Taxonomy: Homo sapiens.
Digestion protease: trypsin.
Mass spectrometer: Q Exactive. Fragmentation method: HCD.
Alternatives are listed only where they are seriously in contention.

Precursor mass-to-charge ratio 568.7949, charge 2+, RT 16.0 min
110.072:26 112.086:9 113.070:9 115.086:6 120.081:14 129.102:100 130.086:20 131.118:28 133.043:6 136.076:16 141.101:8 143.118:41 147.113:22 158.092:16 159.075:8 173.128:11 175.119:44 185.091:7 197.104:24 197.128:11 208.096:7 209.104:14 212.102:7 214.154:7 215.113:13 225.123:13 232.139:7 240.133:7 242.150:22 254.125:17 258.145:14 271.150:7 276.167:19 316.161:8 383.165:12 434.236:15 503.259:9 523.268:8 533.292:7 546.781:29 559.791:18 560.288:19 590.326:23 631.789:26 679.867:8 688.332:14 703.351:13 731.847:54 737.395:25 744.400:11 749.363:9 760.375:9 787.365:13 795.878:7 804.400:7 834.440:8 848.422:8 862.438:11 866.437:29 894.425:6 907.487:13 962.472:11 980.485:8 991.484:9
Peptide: [Carbamidomethyl]-GREFGVTTGR (prob. 70%)
Fragment matches:
mz,ion
112.09,immonium R-NH3
120.08,immonium F
158.09,y1-NH3
175.12,y1
215.11,y2-NH3
232.14,y2
240.13,internal GVT-H2O
254.13,b2-NH3
258.15,internal GVT
271.15,b2
316.16,y3-NH3
383.17,b3-NH3
434.24,y4
503.26,y9-NH3 2+
559.79,p-H2O 2+
560.29,p-H2O 2+ 13C
590.33,y6
703.35,b6
737.40,y7
804.40,b7
848.42,y8-H2O
866.44,y8
962.47,b9